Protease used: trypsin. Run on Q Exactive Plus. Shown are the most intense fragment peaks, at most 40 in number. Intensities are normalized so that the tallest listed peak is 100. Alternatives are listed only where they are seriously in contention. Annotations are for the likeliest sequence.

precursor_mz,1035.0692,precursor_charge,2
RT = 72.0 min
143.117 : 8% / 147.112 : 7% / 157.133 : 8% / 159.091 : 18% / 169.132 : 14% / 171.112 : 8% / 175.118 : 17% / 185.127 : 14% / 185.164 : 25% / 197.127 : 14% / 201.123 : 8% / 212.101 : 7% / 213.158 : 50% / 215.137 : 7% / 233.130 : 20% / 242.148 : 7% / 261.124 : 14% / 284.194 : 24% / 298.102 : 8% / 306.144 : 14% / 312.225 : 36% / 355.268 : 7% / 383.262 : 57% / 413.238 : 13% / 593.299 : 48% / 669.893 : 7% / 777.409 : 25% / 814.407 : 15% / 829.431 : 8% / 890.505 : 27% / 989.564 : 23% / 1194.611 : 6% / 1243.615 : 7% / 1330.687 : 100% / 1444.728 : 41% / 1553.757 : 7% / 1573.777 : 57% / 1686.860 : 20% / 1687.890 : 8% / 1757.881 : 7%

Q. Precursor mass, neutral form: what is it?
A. Mass (neutral) 2068.124 Da, computed as (m/z − 1.00728) × 2.

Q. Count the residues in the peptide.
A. Its length is 19 residues.

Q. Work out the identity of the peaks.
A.
593.299	y(5)
777.409	y(7) +AI
890.505	y(8) +I
989.564	y(9) +V
1330.687	y(12) +PED
1444.728	y(13) +N
1573.777	y(14) +E
1686.860	y(15) +I
1757.881	y(16) +A
213.158	b(2) +VI
312.225	b(3) +V
383.262	b(4) +A
185.164	a(2)
355.268	a(4)
143.117	int. VA-28
157.133	int. AI-28
171.112	int. VA
185.127	int. AI
201.123	int. IS
212.101	int. NP
284.194	int. IVA
413.238	int. VAIE

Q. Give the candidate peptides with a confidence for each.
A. VIVAIENPEDVIAISARPY (99%)

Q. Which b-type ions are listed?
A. b2, b3 and b4.

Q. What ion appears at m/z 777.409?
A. m/z 777.409 is assigned as y(7), that is, the last 7 residues (AISARPY), charge 1+.

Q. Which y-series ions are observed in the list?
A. y5, y7, y8, y9, y12, y13, y14, y15 and y16.